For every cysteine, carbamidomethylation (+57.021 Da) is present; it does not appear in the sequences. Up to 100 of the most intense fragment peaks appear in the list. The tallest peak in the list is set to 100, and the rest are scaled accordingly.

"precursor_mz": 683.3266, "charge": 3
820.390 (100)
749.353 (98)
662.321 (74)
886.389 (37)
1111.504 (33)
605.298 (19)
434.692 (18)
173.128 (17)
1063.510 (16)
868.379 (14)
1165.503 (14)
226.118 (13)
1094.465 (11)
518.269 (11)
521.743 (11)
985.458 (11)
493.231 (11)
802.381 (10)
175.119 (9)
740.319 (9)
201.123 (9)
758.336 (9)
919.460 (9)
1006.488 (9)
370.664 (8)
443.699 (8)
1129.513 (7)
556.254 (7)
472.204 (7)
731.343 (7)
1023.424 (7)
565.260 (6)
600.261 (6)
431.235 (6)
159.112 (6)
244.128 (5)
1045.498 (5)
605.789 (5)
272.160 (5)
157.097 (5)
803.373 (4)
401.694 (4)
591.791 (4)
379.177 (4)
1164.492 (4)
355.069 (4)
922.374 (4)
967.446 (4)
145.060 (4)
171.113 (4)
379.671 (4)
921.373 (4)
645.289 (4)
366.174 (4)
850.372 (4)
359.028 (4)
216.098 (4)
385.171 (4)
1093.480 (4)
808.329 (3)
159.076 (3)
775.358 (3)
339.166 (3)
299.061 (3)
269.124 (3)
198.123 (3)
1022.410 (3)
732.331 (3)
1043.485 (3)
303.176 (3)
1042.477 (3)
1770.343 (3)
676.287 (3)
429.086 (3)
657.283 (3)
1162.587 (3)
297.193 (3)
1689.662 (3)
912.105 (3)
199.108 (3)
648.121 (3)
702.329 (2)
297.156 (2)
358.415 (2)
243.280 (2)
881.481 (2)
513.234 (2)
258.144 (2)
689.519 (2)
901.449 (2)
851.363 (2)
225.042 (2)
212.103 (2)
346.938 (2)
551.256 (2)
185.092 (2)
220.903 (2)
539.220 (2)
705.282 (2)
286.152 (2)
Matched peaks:
- 175.119: y1
- 303.176: y2
- 431.235: y3
- 518.269: y4
- 605.298: y5
- 662.321: y6
- 749.353: y7
- 820.390: y8
- 919.460: y9
- 1006.488: y10
- 1063.510: y11
- 1162.587: y12
- 185.092: b2
- 472.204: b5
- 600.261: b6
- 657.283: b7
- 758.336: b8
- 886.389: b9
- 985.458: b10
- 1042.477: b11
- 1129.513: b12
- 286.152: y2-NH3
- 645.289: y6-NH3
- 731.343: y7-H2O
- 732.331: y7-NH3
- 366.174: y7-H2O++
- 802.381: y8-H2O
- 803.373: y8-NH3
- 401.694: y8-H2O++
- 901.449: y9-H2O
- 1045.498: y11-H2O
- 339.166: b4-H2O
- 740.319: b8-H2O
- 868.379: b9-H2O
- 967.446: b10-H2O
- 1111.504: b12-H2O
- 157.097: a2
- 258.144: a3
- 145.060: internal GS
- 159.076: internal GT
- 171.113: internal VA
- 199.108: internal PT
- 216.098: internal SQ
- 226.118: internal VGS-H2O
- 244.128: internal VGS
- 385.171: internal PTAD
- 513.234: internal PTADQ
- 1043.485: b11 M+1
Match: SPTADQGTQVGSVASGSSQQR (98%)
Chemical formula: C80H134N28O35

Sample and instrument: Protein cleavage by trypsin. Note that the instrument was Orbitrap Fusion.